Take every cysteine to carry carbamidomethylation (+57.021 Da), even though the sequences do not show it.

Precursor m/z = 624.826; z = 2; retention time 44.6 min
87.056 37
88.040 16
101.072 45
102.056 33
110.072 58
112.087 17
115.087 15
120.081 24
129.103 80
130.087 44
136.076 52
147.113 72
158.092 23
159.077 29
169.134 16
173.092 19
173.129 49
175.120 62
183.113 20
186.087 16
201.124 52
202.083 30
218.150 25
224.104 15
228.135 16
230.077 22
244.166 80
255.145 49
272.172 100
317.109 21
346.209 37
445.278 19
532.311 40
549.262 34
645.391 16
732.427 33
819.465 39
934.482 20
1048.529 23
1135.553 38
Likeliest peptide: ISNDSSLSVQAK
Confidence: 0.99
Lower-ranked matches: none in contention
Modified residues: none
Calculated monoisotopic mass: 1247.6357 Da
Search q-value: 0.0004
From protein: SXP/RAL-2 family protein Ani s 5-like cation-binding domain-containing protein (srlf-1, Q17698)
Protein's organism: Caenorhabditis elegans
Observed mass: 1247.637 Da
Order not shown by the fragments: none
Fragment matches:
129.10 y1-H2O+
147.11 y1+
201.12 b2+
173.13 a2+
101.07 Q immonium
130.09 y1-NH3+
532.31 y5+
819.47 y8+
1135.55 y11+
87.06 N immonium
346.21 y3+
732.43 y7+
218.15 y2+
1048.53 y10+
317.11 internal SND
934.48 y9+
183.11 b2-H2O+
445.28 y4+
88.04 D immonium
645.39 y6+

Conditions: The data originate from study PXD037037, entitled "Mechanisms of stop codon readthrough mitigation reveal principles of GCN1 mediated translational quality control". The study's record names Caenorhabditis elegans and Homo sapiens. Digestion was done with trypsin. Instrument and fragmentation method: Q Exactive HF, HCD.